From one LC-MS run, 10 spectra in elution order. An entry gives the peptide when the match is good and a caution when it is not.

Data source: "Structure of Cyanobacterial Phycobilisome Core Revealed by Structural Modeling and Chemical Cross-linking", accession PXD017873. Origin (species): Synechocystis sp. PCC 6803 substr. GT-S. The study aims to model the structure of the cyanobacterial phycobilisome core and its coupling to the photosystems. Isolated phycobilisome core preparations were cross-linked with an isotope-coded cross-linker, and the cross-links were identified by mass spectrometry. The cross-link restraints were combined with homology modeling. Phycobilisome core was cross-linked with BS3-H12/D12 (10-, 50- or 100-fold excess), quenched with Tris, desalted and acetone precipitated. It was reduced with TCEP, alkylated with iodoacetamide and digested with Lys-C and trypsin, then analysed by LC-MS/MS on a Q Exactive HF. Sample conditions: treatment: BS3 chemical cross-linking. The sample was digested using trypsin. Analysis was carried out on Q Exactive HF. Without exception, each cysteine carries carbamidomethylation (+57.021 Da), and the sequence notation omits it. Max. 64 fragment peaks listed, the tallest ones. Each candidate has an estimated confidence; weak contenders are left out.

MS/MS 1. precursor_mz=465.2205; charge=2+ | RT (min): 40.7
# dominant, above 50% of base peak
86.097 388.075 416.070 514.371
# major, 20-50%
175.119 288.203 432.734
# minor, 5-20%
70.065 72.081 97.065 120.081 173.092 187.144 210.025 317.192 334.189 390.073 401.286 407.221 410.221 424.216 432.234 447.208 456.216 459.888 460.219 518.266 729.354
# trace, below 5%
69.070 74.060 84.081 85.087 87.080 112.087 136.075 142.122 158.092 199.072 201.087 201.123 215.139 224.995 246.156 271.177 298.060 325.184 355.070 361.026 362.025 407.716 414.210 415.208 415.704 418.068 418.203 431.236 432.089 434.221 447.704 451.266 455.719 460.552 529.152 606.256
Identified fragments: 175.12 = y1 +R, 288.20 = y2 +L, 401.29 = y3 +I, 514.37 = y4 +I, 334.19 = y5^2 +E[Cation:Al], 416.07 = b3 +DM[Oxidation]E[Cation:Al], 529.15 = b4 +I, 158.09 = y1-NH3, 271.18 = y2-NH3, 325.18 = y5-H2O^2, 199.07 = b2-CH4SO, 388.08 = a3, 456.22 = precursor-H2O^2, 86.10 = L/I immonium, 112.09 = R-NH3 immonium
Likeliest peptide: DM[Oxidation]EIILR and an aluminium ion in place of three protons (+23.958 Da), position not fixed by the fragments, fairly high, 90%

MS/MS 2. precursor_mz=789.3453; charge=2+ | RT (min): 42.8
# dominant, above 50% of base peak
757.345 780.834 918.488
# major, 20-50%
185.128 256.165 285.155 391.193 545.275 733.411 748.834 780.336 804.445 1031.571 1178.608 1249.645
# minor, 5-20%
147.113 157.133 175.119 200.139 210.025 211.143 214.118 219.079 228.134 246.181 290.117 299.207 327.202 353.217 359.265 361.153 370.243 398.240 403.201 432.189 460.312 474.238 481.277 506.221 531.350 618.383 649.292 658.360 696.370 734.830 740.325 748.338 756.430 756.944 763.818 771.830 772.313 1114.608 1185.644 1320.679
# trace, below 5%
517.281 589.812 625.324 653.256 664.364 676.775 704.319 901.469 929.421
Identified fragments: 175.12 = y1 +R, 391.19 = y3 +SE, 506.22 = y4 +D, 653.26 = y5 +M[Oxidation], 228.13 = b2 +QV, 398.24 = b4 +LG, 649.29 = b6 +ND[Cation:Na], 200.14 = a2, 370.24 = a4, 757.35 = precursor-CH4SO^2, 780.34 = precursor-H2O^2, 780.83 = precursor-NH3^2
Likeliest peptide: QVLGNDYIM[Oxidation]DSER with a sodium ion in place of a proton (+21.982 Da); the site is not settled, medium, 70%

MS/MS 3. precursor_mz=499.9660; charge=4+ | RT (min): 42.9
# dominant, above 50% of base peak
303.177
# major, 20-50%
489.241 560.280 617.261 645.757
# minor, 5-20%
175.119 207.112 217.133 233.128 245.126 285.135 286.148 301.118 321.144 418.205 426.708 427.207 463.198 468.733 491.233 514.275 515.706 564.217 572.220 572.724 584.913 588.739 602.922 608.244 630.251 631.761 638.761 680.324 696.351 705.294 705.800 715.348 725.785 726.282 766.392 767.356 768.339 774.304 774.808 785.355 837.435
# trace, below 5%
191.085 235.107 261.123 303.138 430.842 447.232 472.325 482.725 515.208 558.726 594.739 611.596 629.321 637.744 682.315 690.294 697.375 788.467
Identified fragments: nothing assigned
Likeliest peptide: none found

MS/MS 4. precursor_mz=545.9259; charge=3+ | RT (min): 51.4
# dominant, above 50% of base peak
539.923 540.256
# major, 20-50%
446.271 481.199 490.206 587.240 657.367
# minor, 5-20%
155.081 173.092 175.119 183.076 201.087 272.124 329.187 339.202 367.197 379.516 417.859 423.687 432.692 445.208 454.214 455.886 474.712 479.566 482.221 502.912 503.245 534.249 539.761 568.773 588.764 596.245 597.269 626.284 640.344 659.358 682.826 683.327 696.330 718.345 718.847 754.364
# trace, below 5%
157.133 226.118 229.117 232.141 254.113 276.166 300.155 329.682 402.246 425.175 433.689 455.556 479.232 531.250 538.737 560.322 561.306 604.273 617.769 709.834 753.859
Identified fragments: 175.12 = y1 +R, 276.17 = y2 +T, 446.27 = y4 +GI, 657.37 = y6 +PN, 329.19 = y6^2, 626.28 = y11^2, 682.83 = y12^2 +L, 455.56 = y12^3, 718.35 = y13^2 +A, 479.23 = y13^3, 753.86 = y14^2 +A, 502.91 = y14^3, 201.09 = b2 +EA, 272.12 = b3 +A, 640.34 = y6-NH3, 617.77 = y11-NH3^2, 709.83 = y13-NH3^2, 183.08 = b2-H2O, 254.11 = b3-H2O, 367.20 = b4-H2O, 173.09 = a2, 539.92 = precursor-H2O^3, 540.26 = precursor-NH3^3, 455.89 = y12^3 iso1, 479.57 = y13^3 iso1, 503.25 = y14^3 iso1, 683.33 = y12^2 iso1, 718.85 = y13^2 iso1, 754.36 = y14^2 iso1
Likeliest peptide: EAALDIVNDPNGITR with a calcium ion in place of two protons (+37.947 Da); the site is not settled, fairly high, 90%

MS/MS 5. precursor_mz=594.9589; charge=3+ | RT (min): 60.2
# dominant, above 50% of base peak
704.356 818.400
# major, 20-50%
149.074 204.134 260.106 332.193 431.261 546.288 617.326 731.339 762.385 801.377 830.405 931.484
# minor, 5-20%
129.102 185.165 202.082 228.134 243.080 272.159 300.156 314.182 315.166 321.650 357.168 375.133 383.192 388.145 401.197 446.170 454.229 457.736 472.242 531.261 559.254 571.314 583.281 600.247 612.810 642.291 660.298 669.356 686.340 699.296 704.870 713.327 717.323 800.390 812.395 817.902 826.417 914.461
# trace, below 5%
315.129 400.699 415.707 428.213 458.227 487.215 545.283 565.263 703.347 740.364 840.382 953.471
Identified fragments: nothing assigned
Likeliest peptide: not identified

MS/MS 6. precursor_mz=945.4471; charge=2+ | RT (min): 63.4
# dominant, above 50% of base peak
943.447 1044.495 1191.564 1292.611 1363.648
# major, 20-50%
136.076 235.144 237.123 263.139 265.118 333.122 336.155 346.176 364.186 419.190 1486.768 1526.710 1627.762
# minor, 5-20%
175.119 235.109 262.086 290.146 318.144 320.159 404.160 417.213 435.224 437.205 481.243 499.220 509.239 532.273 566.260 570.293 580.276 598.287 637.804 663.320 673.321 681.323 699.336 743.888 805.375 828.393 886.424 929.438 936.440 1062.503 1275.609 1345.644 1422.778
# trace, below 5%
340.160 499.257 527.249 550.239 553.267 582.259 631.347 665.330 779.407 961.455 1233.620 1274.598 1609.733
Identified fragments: 175.12 = y1 +R, 290.15 = y2 +D, 419.19 = y3 +E, 532.27 = y4 +L, 886.42 = y8, 943.45 = y9 +G, 1044.50 = y10 +T, 1191.56 = y11 +F, 1292.61 = y12 +T, 1363.65 = y13 +A, 1526.71 = y14 +Y, 1627.76 = y15 +T, 263.14 = b2 +YV, 364.19 = b3 +T, 527.25 = b4 +Y, 598.29 = b5 +A, 699.34 = b6 +T, 1274.60 = y12-H2O, 637.80 = y12-H2O^2, 1345.64 = y13-H2O, 673.32 = y13-H2O^2, 805.38 = y15-H2O^2, 346.18 = b3-H2O, 509.24 = b4-H2O, 580.28 = b5-H2O, 681.32 = b6-H2O, 828.39 = b7-H2O, 929.44 = b8-H2O, 235.14 = a2, 499.26 = a4, 570.29 = a5, 936.44 = precursor-H2O^2, 235.11 = internal YA, 237.12 = internal TY-CO, 265.12 = internal TY, 318.14 = internal TYA-H2O, 320.16 = internal ATF, 336.16 = internal TYA, 435.22 = internal VTYA, 437.21 = internal TYAT, 136.08 = Y immonium, 1275.61 = y12-H2O iso1
Likeliest peptide: YVTYATFTGD[Dehydrated]ASVLEDR, medium, 65%; YVTYATFTGDAS[Dehydrated]VLEDR, very low, 25%
Localization is not certain.

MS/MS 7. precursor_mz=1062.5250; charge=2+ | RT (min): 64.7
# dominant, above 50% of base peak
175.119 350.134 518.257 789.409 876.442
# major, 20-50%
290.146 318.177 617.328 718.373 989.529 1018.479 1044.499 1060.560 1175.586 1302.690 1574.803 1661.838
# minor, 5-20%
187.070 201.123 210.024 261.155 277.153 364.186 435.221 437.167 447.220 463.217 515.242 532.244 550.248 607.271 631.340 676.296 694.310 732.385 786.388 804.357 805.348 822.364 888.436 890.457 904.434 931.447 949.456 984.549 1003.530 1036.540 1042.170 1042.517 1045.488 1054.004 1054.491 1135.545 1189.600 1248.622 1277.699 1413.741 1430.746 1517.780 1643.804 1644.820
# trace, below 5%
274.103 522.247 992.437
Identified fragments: nothing assigned
Likeliest peptide: no peptide assigned

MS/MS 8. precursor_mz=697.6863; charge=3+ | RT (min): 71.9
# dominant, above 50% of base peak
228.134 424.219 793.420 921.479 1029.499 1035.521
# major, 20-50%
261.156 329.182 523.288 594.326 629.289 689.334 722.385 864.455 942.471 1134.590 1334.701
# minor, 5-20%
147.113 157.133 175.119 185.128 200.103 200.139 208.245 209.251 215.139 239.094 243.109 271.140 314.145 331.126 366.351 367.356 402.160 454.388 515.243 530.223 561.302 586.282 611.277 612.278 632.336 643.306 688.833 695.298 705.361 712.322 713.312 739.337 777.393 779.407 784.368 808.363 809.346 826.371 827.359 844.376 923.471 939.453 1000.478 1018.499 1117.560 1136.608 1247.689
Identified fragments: 147.11 = y1 +K, 261.16 = y2 +N, 424.22 = y3 +Y, 523.29 = y4 +V, 594.33 = y5 +A, 722.39 = y6 +Q, 793.42 = y7 +A, 864.46 = y8 +A, 921.48 = y9 +G, 1035.52 = y10 +N, 1134.59 = y11 +V, 1334.70 = y13 +SL, 228.13 = b2 +[Carbamyl]-AL, 329.18 = b3 +T, 629.29 = b6 +DNA, 844.38 = b8 +QS, 705.36 = y6-NH3, 1018.50 = y10-NH3, 1117.56 = y11-NH3, 611.28 = b6-H2O, 739.34 = b7-H2O, 826.37 = b8-H2O, 827.36 = b8-NH3, 939.45 = b9-H2O, 200.14 = a2, 200.10 = internal AQ, 215.14 = internal LT, 243.11 = internal NGA, 271.14 = internal VNG, 314.15 = internal NAQ, 331.13 = internal TDN, 402.16 = internal TDNA
Likeliest peptide: [Carbamyl]-ALTDNAQSLVNGAAQAVYNK, medium, 75%

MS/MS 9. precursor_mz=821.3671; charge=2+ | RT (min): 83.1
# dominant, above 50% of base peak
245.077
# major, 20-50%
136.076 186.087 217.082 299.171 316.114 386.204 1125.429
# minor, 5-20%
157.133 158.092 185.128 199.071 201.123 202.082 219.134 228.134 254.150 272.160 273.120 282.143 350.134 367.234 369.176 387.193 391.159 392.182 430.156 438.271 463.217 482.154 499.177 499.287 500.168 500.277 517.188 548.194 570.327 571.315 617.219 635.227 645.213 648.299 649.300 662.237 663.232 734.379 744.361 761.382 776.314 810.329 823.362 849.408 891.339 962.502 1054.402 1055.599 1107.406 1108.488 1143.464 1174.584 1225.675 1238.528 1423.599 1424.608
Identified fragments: 219.13 = y2 +LS, 245.08 = b2 +DE, 316.11 = b3 +A, 500.17 = b5 +N[Ammonia-loss]S, 663.23 = b6 +Y, 776.31 = b7 +L, 891.34 = b8 +D, 1054.40 = b9 +Y, 1125.43 = b10 +A, 1238.53 = b11 +I, 1423.60 = b13 +NA, 201.12 = y2-H2O, 272.16 = y3-H2O, 386.20 = y4-H2O, 387.19 = y4-NH3, 499.29 = y5-H2O, 500.28 = y5-NH3, 570.33 = y6-H2O, 571.32 = y6-NH3, 734.38 = y7-NH3, 849.41 = y8-NH3, 962.50 = y9-NH3, 482.15 = b5-H2O, 645.21 = b6-H2O, 1107.41 = b10-H2O, 217.08 = a2, 635.23 = a6, 157.13 = internal AI-CO, 158.09 = internal NA-CO, 185.13 = internal AI, 186.09 = internal NA, 228.13 = internal IN, 299.17 = internal AIN, 350.13 = internal DYA, 392.18 = internal YLD, 463.22 = internal LDYA, 136.08 = Y immonium, 1424.61 = b13 iso1
Likeliest peptide: DEAN[Ammonia-loss]SYLDYAINALS, very low, 25%; DEANSYLDYAIN[Ammonia-loss]ALS, very low, 5%
Localization is not certain.

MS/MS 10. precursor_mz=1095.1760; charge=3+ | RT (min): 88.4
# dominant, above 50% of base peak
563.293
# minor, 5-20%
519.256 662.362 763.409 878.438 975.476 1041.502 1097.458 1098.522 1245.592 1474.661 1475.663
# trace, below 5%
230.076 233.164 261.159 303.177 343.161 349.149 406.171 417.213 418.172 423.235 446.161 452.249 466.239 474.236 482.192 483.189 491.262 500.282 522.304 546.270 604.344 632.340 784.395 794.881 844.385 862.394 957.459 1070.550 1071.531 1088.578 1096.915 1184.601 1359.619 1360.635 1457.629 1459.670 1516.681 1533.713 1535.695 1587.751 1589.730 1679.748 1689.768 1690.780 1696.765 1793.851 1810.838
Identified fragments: 303.18 = y2 +QR, 466.24 = y3 +Y, 563.29 = y4 +P, 662.36 = y5 +V, 763.41 = y6 +T, 878.44 = y7 +D, 1041.50 = y8 +Y, 1098.52 = y9 +G, 1245.59 = y10 +F, 1359.62 = y11 +N, 1474.66 = y12 +N[Deamidated], 1587.75 = y13 +L, 349.15 = b3 +GYQ, 406.17 = b4 +G, 519.26 = b5 +L, 632.34 = b6 +I, 862.39 = b8 +DD, 975.48 = b9 +L, 1533.71 = b14, 1696.77 = b15 +Y, 546.27 = y4-NH3, 1457.63 = y12-NH3, 1459.67 = y25-NH3^2, 844.39 = b8-H2O, 957.46 = b9-H2O, 1070.55 = b10-H2O, 1071.53 = b10-NH3, 1184.60 = b11-H2O, 1516.68 = b14-NH3, 1679.75 = b15-NH3, 491.26 = a5, 604.34 = a6, 230.08 = internal N[Deamidated]N, 343.16 = internal LN[Deamidated]N, 483.19 = internal FGYD, 1475.66 = y12 iso1
Likeliest peptide: GYQGLIDDLLNSDEYLN[Deamidated]NFGYDTVPYQR, low, 50%; GYQGLIDDLLNSDEYLNN[Deamidated]FGYDTVPYQR, low, 45%
Localization is not certain.